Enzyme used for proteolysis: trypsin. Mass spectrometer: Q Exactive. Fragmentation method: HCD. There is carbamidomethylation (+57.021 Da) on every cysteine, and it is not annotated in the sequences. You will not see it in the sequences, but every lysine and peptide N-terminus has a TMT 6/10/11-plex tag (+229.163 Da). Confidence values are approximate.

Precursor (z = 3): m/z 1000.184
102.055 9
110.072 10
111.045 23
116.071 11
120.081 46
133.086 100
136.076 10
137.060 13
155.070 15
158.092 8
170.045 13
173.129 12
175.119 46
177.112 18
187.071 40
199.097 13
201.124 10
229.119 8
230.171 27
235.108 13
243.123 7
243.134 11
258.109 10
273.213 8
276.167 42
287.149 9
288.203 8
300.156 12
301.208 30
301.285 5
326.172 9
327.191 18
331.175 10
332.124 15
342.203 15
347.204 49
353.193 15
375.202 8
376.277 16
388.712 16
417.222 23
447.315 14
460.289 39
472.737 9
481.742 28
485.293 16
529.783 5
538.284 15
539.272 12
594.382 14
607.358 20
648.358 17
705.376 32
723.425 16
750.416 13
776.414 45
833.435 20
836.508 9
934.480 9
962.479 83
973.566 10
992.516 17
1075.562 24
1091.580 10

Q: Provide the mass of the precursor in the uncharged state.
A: First m/z − 1.00728, then × 3: 2997.530 Da.

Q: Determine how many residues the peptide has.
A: Number of residues: 26.

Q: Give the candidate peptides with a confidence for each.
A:
  APSYGAGELLDFSLADAVNQE[+14.0157]FLATR (90%)

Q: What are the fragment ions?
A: 102.055 [imm E] | 120.081 [imm F] | 136.076 [imm Y] | 158.092 [y1-NH3+] | 173.129 [internal SL-CO] | 175.119 [y1+] | 187.071 [internal GE] | 201.124 [internal SL] | 229.119 [internal LD] | 230.171 [tag ion] | 235.108 [internal FS] | 243.134 [internal EL] | 258.109 [internal AGE] | 273.213 [a1+] | 276.167 [y2+] | 300.156 [internal GEL] | 301.208 [b1+] | 342.203 [internal LLD] | 347.204 [y3+] | 460.289 [y4+] | 485.293 [b3+] | 607.358 [y5+] | 648.358 [b4+] | 705.376 [b5+] | 750.416 [y6+] | 776.414 [b6+] | 833.435 [b7+] | 934.480 [a8+] | 962.479 [b8+] | 992.516 [y8+] | 1075.562 [b9+] | 1091.580 [y9+]

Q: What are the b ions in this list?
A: b1, b3, b4, b5, b6, b7, b8 and b9.